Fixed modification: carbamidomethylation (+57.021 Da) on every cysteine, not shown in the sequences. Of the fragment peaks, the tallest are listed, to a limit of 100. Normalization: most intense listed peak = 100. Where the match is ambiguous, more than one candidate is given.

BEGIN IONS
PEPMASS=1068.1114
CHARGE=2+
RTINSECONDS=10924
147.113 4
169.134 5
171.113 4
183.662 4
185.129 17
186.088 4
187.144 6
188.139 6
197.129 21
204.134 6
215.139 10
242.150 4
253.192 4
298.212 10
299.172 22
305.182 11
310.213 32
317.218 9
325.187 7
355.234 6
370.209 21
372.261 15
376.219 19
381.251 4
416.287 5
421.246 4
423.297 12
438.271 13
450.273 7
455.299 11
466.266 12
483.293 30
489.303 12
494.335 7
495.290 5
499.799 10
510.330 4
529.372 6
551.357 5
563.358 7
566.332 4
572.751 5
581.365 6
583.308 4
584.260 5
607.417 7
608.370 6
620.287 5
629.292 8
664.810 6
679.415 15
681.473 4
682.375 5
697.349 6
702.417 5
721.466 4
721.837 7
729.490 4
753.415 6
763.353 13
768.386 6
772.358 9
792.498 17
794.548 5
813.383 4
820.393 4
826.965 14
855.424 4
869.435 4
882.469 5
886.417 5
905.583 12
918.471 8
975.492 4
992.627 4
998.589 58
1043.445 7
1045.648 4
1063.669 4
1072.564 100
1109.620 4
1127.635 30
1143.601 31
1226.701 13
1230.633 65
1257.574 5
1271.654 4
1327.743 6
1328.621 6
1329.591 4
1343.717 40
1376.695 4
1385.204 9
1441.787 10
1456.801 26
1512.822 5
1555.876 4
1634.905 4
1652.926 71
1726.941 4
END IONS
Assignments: 1072.564 (y11), 1652.926 (y17), 1230.633 (y13), 1343.717 (y14), 310.213 (int(PVL)), 1143.601 (y12), 483.293 (b5), 1456.801 (y15), 299.172 (int(LGQ)), 197.129 (int(PV)), 370.209 (int(ALGQ)), 376.219 (y4), 792.498 (b8), 185.129 (b2), 679.415 (b7), 826.965 (y17^2+), 438.271 (int(QPVL)), 423.297 (int(PVLL)), 489.303 (y5), 466.266 (b5-17), 905.583 (b9), 455.299 (a5), 305.182 (y3), 298.212 (b3), 325.187 (int(QPV)), 204.134 (y2), 581.365 (int(PVLLSA)), 355.234 (b4), 702.417 (y7), 169.134 (int(PV-28)), 1555.876 (y16), 242.150 (int(ALG)), 1045.648 (b11-18), 186.088 (int(GQ)), 171.113 (int(LG)), 1634.905 (y17-18), 510.330 (int(PVLLS)), 147.113 (y1)
Candidate sequences:
1. LALGQPVLLSAPGSENVIATGK (confidence 99%)
PTMs: none; Precursor error: +4.0 ppm; Matched intensity: 61%; Cleavages seen: 16 of 21; Measured neutral mass: 2134.208 Da; Residues whose order the peaks leave open: L1-A2, P12-E15, N16-V17

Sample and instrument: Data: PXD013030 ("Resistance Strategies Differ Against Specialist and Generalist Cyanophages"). The sample: organism: Synechococcus; treatment: cyanophage infection. Protease for the digest: trypsin. Instrument = Q Exactive; fragmentation = HCD.